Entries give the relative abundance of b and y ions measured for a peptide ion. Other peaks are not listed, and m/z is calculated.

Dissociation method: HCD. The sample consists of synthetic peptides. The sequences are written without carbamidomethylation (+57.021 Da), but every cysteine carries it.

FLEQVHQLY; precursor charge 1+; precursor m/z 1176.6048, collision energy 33
182.081|8 [y1]  261.160|24 [b2]  390.202|20 [b3]
423.224|8 [y3]  518.261|46 [b4]  560.283|78 [y4]
617.329|41 [b5]  659.351|11 [y5]  754.388|81 [b6]
787.410|5 [y6]  882.447|100 [b7]  916.452|5 [y7]
995.531|45 [b8]

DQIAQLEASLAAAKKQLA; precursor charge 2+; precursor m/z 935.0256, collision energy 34
203.139|7 [y2]  244.093|100 [b2]  331.198|3 [y3]
357.177|50 [b3]  428.214|25 [b4]  459.293|13 [y4]
556.273|12 [b5]  587.388|13 [y5]  657.393|1 [y13++]
658.425|10 [y6]  669.357|10 [b6]  721.422|4 [y14++]
729.462|11 [y7]  756.941|8 [y15++]  798.399|3 [b7]
800.499|10 [y8]  813.483|4 [y16++]  833.960|4 [b16++]
877.512|1 [y17++]  890.502|3 [b17++]  913.583|5 [y9]
956.468|2 [b9]  1000.615|10 [y10]  1071.652|11 [y11]
1200.695|11 [y12]  1313.779|10 [y13]  1441.837|3 [y14]
1512.874|3 [y15]

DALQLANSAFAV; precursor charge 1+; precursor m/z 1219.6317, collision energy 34
187.071|21 [b2]  189.123|2 [y2]  300.155|76 [b3]
336.192|6 [y3]  407.229|3 [y4]  428.214|100 [b4]
494.261|1 [y5]  541.298|70 [b5]  612.335|46 [b6]
679.341|2 [y7]  726.378|9 [b7]  792.425|1 [y8]
813.410|19 [b8]  884.447|8 [b9]  1031.516|4 [b10]
1102.553|1 [b11]

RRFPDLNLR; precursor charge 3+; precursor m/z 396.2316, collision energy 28
157.108|8 [b2++]  175.119|19 [y1]  230.643|5 [b3++]
258.169|1 [y4++]  288.203|6 [y2]  313.210|3 [b2]
336.682|100 [b5++]  364.208|7 [y6++]  393.224|5 [b6++]
402.246|29 [y3]  437.743|2 [y7++]  450.246|37 [b7++]
506.788|12 [b8++]  515.330|73 [y4]  515.793|18 [y8++]
630.357|13 [y5]  727.410|15 [y6]  874.478|4 [y7]
899.485|1 [b7]

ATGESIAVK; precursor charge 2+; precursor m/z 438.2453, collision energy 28
147.113|61 [y1]  173.092|34 [b2]  246.181|12 [y2]
317.218|14 [y3]  402.727|16 [y8++]  517.334|26 [y5]
646.377|15 [y6]  703.398|100 [y7]  804.446|16 [y8]

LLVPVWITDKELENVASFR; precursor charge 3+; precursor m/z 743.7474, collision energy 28
175.119|2 [y1]  227.175|41 [b2]  326.244|6 [b3]
409.219|3 [y3]  423.297|1 [b4]  480.257|8 [y4]
579.325|2 [y5]  596.820|1 [y10++]  693.368|4 [y6]
704.857|7 [y12++]  761.399|7 [y13++]  822.410|3 [y7]
854.439|23 [y14++]  903.973|5 [y15++]  935.495|2 [y8]
952.499|100 [y16++]  1002.033|24 [y17++]  1058.575|3 [y18++]
1064.537|3 [y9]  1192.632|2 [y10]  1307.659|2 [y11]
1408.707|4 [y12]  1521.791|1 [y13]

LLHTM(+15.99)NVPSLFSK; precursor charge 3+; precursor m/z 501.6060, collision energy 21
147.113|1 [y1]  227.175|1 [b2]  234.145|1 [y2]
306.662|1 [b5++]  339.695|22 [y6++]  363.684|13 [b6++]
364.234|1 [b3]  381.213|7 [y3]  389.229|1 [y7++]
413.218|34 [b7++]  446.250|1 [y8++]  461.744|1 [b8++]
465.282|1 [b4]  494.297|1 [y4]  505.260|1 [b9++]
561.802|1 [b10++]  570.292|1 [y10++]  581.329|3 [y5]
612.317|2 [b5]  635.337|1 [b11++]  638.821|1 [y11++]
678.382|100 [y6]  695.363|1 [y12++]  726.360|19 [b6]
777.451|1 [y7]  825.429|7 [b7]  891.493|1 [y8]
1009.514|1 [b9]

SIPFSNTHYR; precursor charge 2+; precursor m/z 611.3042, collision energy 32
175.119|4 [y1]  201.123|6 [b2]  298.176|1 [b3]
338.182|4 [y2]  389.186|3 [y6++]  462.720|9 [y7++]
475.241|3 [y3]  511.246|100 [y8++]  567.788|1 [y9++]
576.289|5 [y4]  690.332|7 [y5]  777.364|38 [y6]
924.432|21 [y7]  1021.485|40 [y8]

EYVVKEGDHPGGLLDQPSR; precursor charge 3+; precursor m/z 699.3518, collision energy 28
175.119|7 [y1]  293.113|43 [b2]  359.204|6 [y3]
392.182|23 [b3]  487.262|40 [y4]  520.280|100 [y10++]
529.251|12 [b9++]  588.810|12 [y11++]  606.288|3 [b11++]
674.834|12 [y13++]  715.373|21 [y6]  739.355|34 [y14++]
803.403|62 [y15++]  805.396|27 [b15++]  805.409|27 [b7]
852.937|56 [y16++]  885.479|14 [y8]  902.471|40 [y17++]
942.500|16 [y9]  1039.553|38 [y10]  1057.495|40 [b9]

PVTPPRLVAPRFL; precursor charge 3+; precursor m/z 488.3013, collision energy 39
132.102|4 [y1]  197.128|43 [b2]  266.666|1 [y4++]
279.170|10 [y2]  298.176|8 [b3]  324.695|1 [b6++]
435.271|2 [y3]  486.311|6 [y8++]  532.324|16 [y4]
534.837|19 [y9++]  583.364|100 [y10++]  603.361|21 [y5]
633.888|94 [y11++]  666.401|1 [b12++]  683.422|65 [y12++]
702.430|18 [y6]  815.514|22 [y7]  1068.668|3 [y9]
1165.720|1 [y10]

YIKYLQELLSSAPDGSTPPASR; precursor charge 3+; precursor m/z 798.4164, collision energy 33
175.119|9 [y1]  262.151|2 [y2]  264.150|5 [y5++]
277.155|8 [b2]  405.250|2 [b3]  430.241|7 [y4]
469.753|9 [b7++]  492.741|31 [y10++]  526.295|7 [b8++]
527.294|52 [y5]  568.313|5 [b4]  582.837|3 [b9++]
628.341|13 [y6]  681.397|5 [b5]  715.373|8 [y7]
728.376|2 [y15++]  772.395|43 [y8]  809.456|4 [b6]
887.422|22 [y9]  938.498|16 [b7]  984.474|100 [y10]
1051.582|20 [b8]  1055.512|6 [y11]  1142.544|6 [y12]
1164.666|4 [b9]  1229.576|10 [y13]  1342.660|3 [y14]

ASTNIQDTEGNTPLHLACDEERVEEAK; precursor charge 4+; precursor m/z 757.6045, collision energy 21
147.113|2 [y1]  159.076|6 [b2]  218.150|12 [y2]
260.124|2 [b3]  374.167|12 [b4]  430.727|3 [y7++]
487.251|34 [b5]  495.249|2 [y8++]  529.247|1 [y13+++]
599.293|6 [y15+++]  615.310|6 [b6]  632.976|3 [y16+++]
668.296|2 [y11++]  670.990|1 [y17+++]  689.997|11 [y18+++]
724.838|3 [y12++]  730.337|4 [b7]  733.011|10 [y19+++]
766.694|18 [y20+++]  790.371|1 [b15++]  793.367|3 [y13++]
805.036|47 [y21+++]  831.384|1 [b8]  847.722|100 [y22+++]
851.394|3 [b23+++]  860.447|1 [y7]  885.417|24 [y23+++]
898.436|7 [y15++]  923.431|16 [y24+++]  937.423|6 [b25+++]
948.960|2 [y16++]  957.114|7 [y25+++]  960.427|3 [b9]
961.102|3 [b26+++]  1017.448|1 [b10]  1034.492|4 [y18++]
1099.013|2 [y19++]  1149.537|2 [y20++]  1207.050|2 [y21++]

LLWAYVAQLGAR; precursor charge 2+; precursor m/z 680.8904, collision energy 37
175.119|20 [y1]  227.175|18 [b2]  303.178|10 [y3]
413.255|13 [b3]  416.262|13 [y4]  484.292|12 [b4]
544.320|12 [y5]  615.357|56 [y6]  714.426|58 [y7]
877.489|100 [y8]  948.526|93 [y9]  1134.605|45 [y10]

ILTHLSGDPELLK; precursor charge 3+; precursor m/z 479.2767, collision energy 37
147.113|28 [y1]  187.144|3 [y3++]  227.175|8 [b2]
233.145|1 [b4++]  260.197|27 [y2]  300.192|8 [y5++]
373.281|23 [y3]  465.282|16 [b4]  502.324|7 [y4]
554.803|16 [y10++]  578.366|3 [b5]  599.376|100 [y5]
605.327|5 [y11++]  661.869|2 [y12++]  714.403|3 [y6]
771.425|8 [y7]  837.446|8 [b8]  858.457|37 [y8]
934.499|1 [b9]  971.541|28 [y9]  1063.542|5 [b10]
1108.600|3 [y10]